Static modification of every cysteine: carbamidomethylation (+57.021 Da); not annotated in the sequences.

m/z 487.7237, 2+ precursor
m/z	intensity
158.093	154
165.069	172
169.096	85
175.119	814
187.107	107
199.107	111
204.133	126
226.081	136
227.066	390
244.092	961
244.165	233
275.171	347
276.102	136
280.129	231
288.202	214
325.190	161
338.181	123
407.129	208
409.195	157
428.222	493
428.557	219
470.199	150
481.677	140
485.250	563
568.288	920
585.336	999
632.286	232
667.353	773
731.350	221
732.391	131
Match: DQVM(+15.99)FYR
Probability: 99%
Molecular formula: C43H63N11O13S | Error: +0.1 ppm | Explained intensity: 54% | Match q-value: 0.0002 | Organism: Pseudomonas aeruginosa
Ions assigned: y1 = 175.119, y2 = 338.181, y3 = 485.250, y4 = 632.286, y5 = 731.350, b2 = 244.092, y1-17 = 158.093, y4-64 = 568.288, y5-64 = 667.353, b2-18 = 226.081, b2-17 = 227.066

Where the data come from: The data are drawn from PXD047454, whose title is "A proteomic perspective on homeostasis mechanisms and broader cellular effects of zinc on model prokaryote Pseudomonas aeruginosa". The sample analysed here came from Pseudomonas aeruginosa PAO1. Experimental condition: material: cells; medium: M9 minimal medium; time: 16 h (mid-log phase). Peptides were produced with trypsin as the protease. Data acquired on Q Exactive.